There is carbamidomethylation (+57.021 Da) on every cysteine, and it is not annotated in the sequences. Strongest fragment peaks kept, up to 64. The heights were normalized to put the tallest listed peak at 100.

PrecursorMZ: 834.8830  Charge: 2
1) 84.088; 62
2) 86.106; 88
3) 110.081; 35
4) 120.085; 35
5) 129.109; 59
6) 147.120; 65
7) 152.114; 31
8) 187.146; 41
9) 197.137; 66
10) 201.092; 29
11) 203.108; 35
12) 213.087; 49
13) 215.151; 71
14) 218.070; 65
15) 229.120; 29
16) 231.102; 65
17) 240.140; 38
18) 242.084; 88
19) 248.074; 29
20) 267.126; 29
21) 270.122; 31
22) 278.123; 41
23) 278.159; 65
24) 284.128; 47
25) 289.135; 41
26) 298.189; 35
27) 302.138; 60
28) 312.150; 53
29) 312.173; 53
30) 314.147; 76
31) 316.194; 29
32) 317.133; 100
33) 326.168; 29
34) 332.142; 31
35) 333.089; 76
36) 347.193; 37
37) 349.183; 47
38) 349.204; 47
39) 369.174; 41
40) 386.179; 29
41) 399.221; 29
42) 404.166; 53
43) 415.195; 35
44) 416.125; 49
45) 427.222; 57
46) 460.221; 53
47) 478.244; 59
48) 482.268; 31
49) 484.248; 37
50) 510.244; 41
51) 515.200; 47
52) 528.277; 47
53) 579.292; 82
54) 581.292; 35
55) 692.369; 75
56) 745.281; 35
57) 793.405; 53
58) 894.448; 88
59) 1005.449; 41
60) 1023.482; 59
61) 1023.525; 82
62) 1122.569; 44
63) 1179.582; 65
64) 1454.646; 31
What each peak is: 187.146 is a2 | 278.159 is y2 | 284.128 is internal TEA-H2O | 302.138 is internal TEA | 312.150 is b3-H2O | 332.142 is internal ETT | 333.089 is internal DCG | 349.183 is y3 | 460.221 is y4-H2O | 478.244 is y4 | 579.292 is y5 | 581.292 is y11-H2O++ | 692.369 is y6 | 793.405 is y7 | 894.448 is y8 | 1023.482 is y9 | 1122.569 is y10 | 1179.582 is y11 | 1454.646 is y13
Candidates, best first: {"LTDCGVETTLTEAMK": "99%"}
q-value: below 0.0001; Neutral mass: 1667.751 Da; Residues whose order the peaks leave open: L1-T2, D3-C4, M14-K15

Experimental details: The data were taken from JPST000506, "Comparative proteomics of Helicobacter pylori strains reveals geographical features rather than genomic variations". Experimental condition: organism: Helicobacter pylori. Proteolytic enzyme: trypsin.